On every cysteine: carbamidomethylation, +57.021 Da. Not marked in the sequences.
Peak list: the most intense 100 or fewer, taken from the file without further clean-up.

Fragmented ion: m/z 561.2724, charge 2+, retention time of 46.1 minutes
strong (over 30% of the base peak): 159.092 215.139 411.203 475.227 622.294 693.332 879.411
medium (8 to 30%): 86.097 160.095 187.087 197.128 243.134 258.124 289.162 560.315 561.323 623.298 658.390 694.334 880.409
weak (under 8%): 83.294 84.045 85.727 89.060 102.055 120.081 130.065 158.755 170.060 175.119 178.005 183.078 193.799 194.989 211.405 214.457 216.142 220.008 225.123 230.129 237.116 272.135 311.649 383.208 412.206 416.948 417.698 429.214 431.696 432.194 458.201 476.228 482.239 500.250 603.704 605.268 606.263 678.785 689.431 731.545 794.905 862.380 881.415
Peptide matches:
  ELWAFGENR - 99%
Modifications: none
Monoisotopic mass: 1120.5302 Da
Mass error: +0.1 ppm
Bond coverage: 6 of 8
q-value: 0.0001
Order taken from the database: E1-L2, G6-E7
Annotated peaks: 175.119: y1+, 289.162: y2+, 475.227: y4+, 622.294: y5+, 311.649: y5++, 693.332: y6+, 879.411: y7+, 243.134: b2+, 429.214: b3+, 500.250: b4+, 272.135: y2-NH3+, 458.201: y4-NH3+, 605.268: y5-NH3+, 862.380: y7-NH3+, 431.696: y7-NH3++, 225.123: b2-H2O+, 411.203: b3-H2O+, 482.239: b4-H2O+, 102.055: a1+, 215.139: a2+, 230.129: internal WA-CO, 258.124: internal WA, 84.045: imm. E-H2O, 86.097: imm. L/I, 120.081: imm. F, 159.092: imm. W, 160.095: imm. W isotope, 216.142: a2+ isotope, 412.206: b3-H2O+ isotope, 432.194: y7-NH3++ isotope, 476.228: y4+ isotope, 623.298: y5+ isotope, 694.334: y6+ isotope, 880.409: y7+ isotope, 881.415: y7+ 2nd isotope

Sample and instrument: The sample was sourced from Synechocystis sp. PCC 6803 substr. GT-I. Digested with trypsin. Recorded with HCD fragmentation (instrument: Q Exactive HF).